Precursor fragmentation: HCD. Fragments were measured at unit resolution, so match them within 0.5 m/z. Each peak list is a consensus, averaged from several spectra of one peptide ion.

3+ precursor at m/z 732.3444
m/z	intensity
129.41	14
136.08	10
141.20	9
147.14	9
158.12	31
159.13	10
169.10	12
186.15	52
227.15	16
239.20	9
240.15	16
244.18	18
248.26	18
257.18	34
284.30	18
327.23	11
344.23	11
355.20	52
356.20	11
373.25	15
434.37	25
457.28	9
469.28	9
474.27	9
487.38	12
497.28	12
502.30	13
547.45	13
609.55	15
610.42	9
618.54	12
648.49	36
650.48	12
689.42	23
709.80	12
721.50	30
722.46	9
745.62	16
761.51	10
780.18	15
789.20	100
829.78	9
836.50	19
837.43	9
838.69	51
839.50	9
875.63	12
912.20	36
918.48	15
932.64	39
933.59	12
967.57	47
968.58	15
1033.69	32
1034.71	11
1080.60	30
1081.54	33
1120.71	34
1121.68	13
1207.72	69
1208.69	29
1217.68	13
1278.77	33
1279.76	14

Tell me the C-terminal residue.
K, lysine.

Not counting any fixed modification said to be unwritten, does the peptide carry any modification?
Modifications to report: none.

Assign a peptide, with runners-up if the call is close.
EDQFVSANSHLMDAYSRPK
P(correct): 99%

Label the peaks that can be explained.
{"imm Y": 136.08, "y1": 147.14, "b2-H2O": 227.15, "y2": 244.18, "b3-H2O": 355.20, "b3": 373.25, "y4": 487.38, "b4-H2O": 502.30, "y10²⁺": 609.55, "y5": 650.48, "y18³⁺ or b6-NH3": 689.42, "y12²⁺": 709.80, "y6": 721.50, "y6 iso1": 722.46, "y13²⁺": 745.62, "y14²⁺": 789.20, "y7": 836.50, "y7 iso1": 837.43, "y15²⁺": 838.69, "y16²⁺": 912.20, "y8": 967.57, "y8 iso1": 968.58, "y18²⁺": 1033.69, "y9": 1080.60, "y10": 1217.68}